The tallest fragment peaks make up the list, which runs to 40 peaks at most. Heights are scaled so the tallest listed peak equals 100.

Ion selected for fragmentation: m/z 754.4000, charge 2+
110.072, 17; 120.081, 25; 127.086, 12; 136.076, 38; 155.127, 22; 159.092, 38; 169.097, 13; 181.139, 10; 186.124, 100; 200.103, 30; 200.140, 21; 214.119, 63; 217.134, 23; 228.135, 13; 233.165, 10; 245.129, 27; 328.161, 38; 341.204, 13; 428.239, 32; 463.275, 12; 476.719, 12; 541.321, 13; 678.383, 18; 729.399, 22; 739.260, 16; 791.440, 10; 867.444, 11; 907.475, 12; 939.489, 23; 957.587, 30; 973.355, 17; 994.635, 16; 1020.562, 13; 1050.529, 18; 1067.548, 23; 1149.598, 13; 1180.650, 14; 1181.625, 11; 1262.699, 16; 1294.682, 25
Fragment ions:
mz,ion
110.072,H immonium
120.081,F immonium
155.127,y1
159.092,W immonium
186.124,a2
200.140,int(NI-28)
214.119,b2
228.135,int(NI)
328.161,b3
341.204,y2
428.239,y3
541.321,y4
678.383,y5
939.489,y7
1050.529,y8-17
1067.548,y8
1180.650,y9
1294.682,y10
ID: NVNIQNFHISWK[Label:13C(6)15N(2)]
Assignment confidence: 99%
Other contenders: none
Elemental formula: C63[13C]6H102N18[15N]2O18 | Calculated monoisotopic mass: 1506.7823 Da | Backbone bonds with an ion: 9 of 11 | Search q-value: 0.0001 | Protein: Alpha-actinin-1 (ACTN1, P12814) | Protein positions: 163-174 | Species: Homo sapiens | Stretches of unproven order: N1-V2, N6-F7

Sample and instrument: The sample was prepared from Homo sapiens. Experimental condition: strain: SNU-1; material: cells; health: stomach cancer; fraction: fraction 7. Enzyme used for proteolysis: trypsin. Which instrument and fragmentation? Q Exactive and HCD.